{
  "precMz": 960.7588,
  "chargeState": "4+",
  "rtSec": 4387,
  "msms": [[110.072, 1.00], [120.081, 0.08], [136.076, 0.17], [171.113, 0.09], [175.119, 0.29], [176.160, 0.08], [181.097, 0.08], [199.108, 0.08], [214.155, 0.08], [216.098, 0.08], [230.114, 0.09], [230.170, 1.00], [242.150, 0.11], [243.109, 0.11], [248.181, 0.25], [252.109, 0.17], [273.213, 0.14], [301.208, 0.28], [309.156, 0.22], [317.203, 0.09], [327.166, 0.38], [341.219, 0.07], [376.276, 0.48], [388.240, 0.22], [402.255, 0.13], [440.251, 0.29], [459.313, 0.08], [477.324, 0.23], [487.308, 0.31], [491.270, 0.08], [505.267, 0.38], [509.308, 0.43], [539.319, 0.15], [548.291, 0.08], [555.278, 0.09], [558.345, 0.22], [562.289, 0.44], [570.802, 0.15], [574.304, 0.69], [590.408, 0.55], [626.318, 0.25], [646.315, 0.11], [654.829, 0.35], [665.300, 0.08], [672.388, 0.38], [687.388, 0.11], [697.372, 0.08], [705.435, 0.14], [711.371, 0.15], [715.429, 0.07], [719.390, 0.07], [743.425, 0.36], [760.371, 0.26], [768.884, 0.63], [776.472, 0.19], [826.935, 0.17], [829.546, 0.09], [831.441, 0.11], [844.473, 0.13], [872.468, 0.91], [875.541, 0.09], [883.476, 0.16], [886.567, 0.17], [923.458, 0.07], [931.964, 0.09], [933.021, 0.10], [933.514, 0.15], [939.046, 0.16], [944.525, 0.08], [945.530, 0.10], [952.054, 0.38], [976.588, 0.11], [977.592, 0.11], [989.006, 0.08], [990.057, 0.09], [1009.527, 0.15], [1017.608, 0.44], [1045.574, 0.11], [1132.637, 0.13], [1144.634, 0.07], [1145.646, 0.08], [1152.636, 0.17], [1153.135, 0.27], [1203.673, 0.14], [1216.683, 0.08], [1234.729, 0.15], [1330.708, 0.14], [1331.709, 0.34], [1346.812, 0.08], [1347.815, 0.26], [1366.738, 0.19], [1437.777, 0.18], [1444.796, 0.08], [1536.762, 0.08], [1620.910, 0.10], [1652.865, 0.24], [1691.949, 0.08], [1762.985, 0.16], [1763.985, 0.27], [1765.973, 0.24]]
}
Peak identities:
110.072	imm(H)
136.076	imm(Y)
171.113	AV internal
175.119	y1
181.097	PT-H2O internal
199.108	PT internal
214.155	QL-CO internal
216.098	SQ internal
230.114	TQ internal
230.170	cleaved tag
242.150	QL internal
243.109	NQ internal
252.109	HN internal
309.156	PTQ-H2O internal
317.203	b1
327.166	PTQ internal
341.219	QLV internal
388.240	b2
440.251	PTQL internal
459.313	a3
487.308	b3
505.267	b8^2
509.308	y7^2
539.319	PTQLV internal
558.345	b4
562.289	b9^2
626.318	b10^2
646.315	b11-NH3^2
654.829	b11^2
672.388	b5
711.371	b12^2
715.429	a6
719.390	y11^2
743.425	b6
760.371	b13-NH3^2
768.884	b13^2
826.935	y13^2
829.546	y5
844.473	a7
872.468	b7
883.476	y14^2
886.567	y6
923.458	b16-NH3^2
931.964	b16^2
933.021	y15^2
933.514	y15^2 isotope
1009.527	b8
1017.608	y7
1132.637	y8
1152.636	y19^2
1153.135	y19^2 isotope
1203.673	y9
1366.738	y10
1437.777	y11
1536.762	b13
1652.865	y13
Peptide matches:
#1 [TMT6plex]-SAVANAEHNQGLDPTQLVISQAYADMGPSLK[TMT6plex]R, almost certain, 99%
Molecular formula: C160[13C]8H273N45[15N]2O53S; Theoretical neutral mass: 3839.0042 Da; Mass error: +0.5 ppm; Share of listed intensity explained: 64%; From protein: Large ribosomal subunit protein uL22 (rplV, Q31L12); Species: Synechococcus elongatus
Likely also present: [TMT6plex]-ATGDLGSLTVADLTK[TMT6plex], 2+, precursor 960.56. Ions: y1 376.276, b2 402.255, y2 477.324, b4 574.304, y3 590.408, b5 687.388, y4 705.435, y5 776.472, b7 831.441, y6 875.541, b8 944.525, y7 976.588, b9 1045.574, b12 1330.708, y11 1346.812

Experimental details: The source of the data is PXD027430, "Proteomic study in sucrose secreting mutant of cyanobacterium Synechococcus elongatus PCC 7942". Derived from Synechococcus elongatus PCC 7942 = FACHB-805. Cleaved with trypsin. For these measurements the instrument was Q Exactive HF.